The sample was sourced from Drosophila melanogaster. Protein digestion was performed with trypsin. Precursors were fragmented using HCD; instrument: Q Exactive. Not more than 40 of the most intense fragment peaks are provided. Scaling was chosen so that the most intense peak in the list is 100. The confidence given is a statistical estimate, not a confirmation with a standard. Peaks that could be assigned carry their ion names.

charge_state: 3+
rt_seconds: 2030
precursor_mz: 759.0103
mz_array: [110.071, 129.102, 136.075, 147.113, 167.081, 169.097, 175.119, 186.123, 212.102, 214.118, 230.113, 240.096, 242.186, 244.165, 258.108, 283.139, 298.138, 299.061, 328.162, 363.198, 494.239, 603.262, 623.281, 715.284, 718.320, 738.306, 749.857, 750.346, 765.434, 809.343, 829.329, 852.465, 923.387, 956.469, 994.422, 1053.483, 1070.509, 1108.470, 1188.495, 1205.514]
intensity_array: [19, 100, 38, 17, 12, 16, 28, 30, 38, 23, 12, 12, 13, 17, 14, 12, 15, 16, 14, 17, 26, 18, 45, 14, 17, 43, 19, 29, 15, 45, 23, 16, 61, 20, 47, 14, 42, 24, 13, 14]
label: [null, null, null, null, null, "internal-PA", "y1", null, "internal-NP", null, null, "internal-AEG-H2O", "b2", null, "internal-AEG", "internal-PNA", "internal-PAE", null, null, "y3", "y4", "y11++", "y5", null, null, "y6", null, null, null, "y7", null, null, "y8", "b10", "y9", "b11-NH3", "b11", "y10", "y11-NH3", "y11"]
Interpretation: KLPAEGSTGDNPNANADEMTSR
Est. probability: 99%
Precursor mass error: -4.0 ppm | Matched intensity: 57% | Cleavages seen: 12 of 21 | Order taken from the database: K1-L2, P3-D10, T20-S21